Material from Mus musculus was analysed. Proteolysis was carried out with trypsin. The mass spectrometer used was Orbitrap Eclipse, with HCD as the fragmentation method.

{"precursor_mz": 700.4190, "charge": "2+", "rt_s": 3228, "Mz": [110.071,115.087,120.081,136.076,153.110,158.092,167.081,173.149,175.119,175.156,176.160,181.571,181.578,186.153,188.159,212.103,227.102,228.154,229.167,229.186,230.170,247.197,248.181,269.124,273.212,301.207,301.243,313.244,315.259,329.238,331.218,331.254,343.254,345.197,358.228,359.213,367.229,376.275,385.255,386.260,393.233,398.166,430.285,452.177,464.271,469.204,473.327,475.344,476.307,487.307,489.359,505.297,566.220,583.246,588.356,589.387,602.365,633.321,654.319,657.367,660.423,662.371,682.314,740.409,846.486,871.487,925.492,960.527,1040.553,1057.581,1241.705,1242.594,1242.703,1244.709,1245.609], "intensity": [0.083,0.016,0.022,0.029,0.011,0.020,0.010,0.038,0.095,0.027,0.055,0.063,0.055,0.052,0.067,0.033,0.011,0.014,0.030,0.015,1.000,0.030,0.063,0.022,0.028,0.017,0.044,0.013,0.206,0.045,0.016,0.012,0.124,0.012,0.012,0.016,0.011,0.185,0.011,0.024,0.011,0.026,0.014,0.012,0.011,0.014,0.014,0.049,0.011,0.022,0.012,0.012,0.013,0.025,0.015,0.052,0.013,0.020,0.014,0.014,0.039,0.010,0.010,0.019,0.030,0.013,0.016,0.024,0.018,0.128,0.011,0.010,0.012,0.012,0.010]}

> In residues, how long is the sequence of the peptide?
9 residues long.

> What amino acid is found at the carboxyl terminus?
Lysine (K)

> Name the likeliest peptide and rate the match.
(+229.16)-IPNGEANVK(+229.16), almost certain

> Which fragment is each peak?
230.17 tag ion | 269.12 int. PNG | 315.26 a1 | 343.25 b1 | 376.28 y1 | 398.17 int. PNGE | 469.20 int. PNGEA | 475.34 y2 | 583.25 int. PNGEAN | 589.39 y3 | 660.42 y4 | 740.41 b5 | 846.49 y6 | 925.49 b7 | 960.53 y7 | 1040.55 y8-NH3 | 1057.58 y8

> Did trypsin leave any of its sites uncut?
No missed cleavages.

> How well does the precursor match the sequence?
The calculated m/z is 700.4191, so the error is -0.2 ppm.